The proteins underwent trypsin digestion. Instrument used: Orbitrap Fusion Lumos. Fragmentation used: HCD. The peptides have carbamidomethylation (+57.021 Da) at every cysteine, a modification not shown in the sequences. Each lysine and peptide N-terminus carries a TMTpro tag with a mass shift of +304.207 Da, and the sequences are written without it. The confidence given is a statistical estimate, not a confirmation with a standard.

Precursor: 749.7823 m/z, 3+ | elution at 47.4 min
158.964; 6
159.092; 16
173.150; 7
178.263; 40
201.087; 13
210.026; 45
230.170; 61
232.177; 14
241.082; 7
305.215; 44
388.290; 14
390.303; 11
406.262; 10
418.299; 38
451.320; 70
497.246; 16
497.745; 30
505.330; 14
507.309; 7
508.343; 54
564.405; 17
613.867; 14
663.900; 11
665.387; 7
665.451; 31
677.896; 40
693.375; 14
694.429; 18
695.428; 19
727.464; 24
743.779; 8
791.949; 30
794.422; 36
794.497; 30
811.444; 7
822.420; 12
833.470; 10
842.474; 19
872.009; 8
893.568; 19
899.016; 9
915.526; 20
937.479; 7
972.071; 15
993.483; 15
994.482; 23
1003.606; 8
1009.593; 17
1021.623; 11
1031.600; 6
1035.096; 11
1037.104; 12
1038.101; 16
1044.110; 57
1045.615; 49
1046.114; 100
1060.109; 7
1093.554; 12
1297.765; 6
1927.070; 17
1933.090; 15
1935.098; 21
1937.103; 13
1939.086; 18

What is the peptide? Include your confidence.
LSSSDKQVETLK 99%

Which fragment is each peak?
305.215: intact tag; 390.303: a1; 418.299: b1; 451.320: y1; 505.330: b2; 564.405: y2; 613.867: b6++; 665.451: y3; 677.896: b7++; 727.464: y7++; 743.779: parent-H2O+++; 791.949: b9++; 794.422: b5; 794.497: y4; 833.470: b10-H2O++; 842.474: b10++; 872.009: y10++; 893.568: y5; 899.016: b11++; 915.526: y11++; 1003.606: y6-H2O; 1021.623: y6

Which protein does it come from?
A-kinase anchor protein 1, mitochondrial (Akap1, O08715), residues 33 to 44.

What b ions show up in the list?
b1, b2, b5, b6, b7, b9, b10 and b11.

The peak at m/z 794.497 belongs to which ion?
m/z 794.497: y4, the last 4 residues (ETLK), charge 1+.

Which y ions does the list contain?
y1, y2, y3, y4, y5, y6, y7, y10 and y11.